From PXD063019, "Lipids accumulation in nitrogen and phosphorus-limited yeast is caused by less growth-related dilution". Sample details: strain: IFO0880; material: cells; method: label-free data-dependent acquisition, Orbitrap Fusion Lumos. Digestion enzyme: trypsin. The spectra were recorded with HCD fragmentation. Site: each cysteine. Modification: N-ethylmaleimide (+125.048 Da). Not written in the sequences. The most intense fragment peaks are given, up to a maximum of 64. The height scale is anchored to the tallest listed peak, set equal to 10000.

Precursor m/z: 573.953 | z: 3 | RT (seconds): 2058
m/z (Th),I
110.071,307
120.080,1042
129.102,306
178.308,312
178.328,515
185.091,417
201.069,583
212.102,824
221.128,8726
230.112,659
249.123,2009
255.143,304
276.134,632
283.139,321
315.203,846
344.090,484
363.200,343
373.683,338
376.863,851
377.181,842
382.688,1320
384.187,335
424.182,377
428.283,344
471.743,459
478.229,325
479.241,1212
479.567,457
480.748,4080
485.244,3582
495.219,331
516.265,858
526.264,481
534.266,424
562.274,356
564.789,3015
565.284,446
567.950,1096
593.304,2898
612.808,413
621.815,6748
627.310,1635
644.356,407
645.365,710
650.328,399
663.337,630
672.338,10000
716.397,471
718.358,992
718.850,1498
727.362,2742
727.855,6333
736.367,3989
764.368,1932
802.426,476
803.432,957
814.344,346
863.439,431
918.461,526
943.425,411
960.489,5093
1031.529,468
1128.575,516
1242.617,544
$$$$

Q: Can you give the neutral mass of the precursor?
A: 1718.837 Da, the result of (m/z minus 1.00728) times 3.

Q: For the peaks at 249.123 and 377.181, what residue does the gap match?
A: The residue matching the gap of 128.058 is glutamine (Q), residue mass 128.059.

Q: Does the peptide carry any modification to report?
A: None to report.

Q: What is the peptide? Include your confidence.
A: TFQTGGPAPVHTYSTR - 99%

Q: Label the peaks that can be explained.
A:
110.071,Imm-H
120.080,Imm-F
212.102,int GGP
221.128,a2
230.112,int QT
249.123,b2
276.134,int FQ
283.139,int GGPA
363.200,y3
373.683,y6-H2O^2
377.181,b3
382.688,y6^2
471.743,y8-H2O^2
478.229,b4
480.748,y8^2
516.265,y9^2
526.264,y4
564.789,y10^2
567.950,precursor-H2O^3
593.304,y11^2
612.808,y12-H2O^2
621.815,y12^2
627.310,y5
663.337,y13-H2O^2
672.338,y13^2
727.362,y14-H2O^2
727.855,y14-NH3^2
736.367,y14^2
764.368,y6
863.439,y7
960.489,y8
1031.529,y9
1128.575,y10
1242.617,y12
Probable co-eluting peptide: CDSATDLPAK (2+, m/z 573.26): y3 315.203, b2 344.090, y4 428.283, y6 644.356, y8 802.426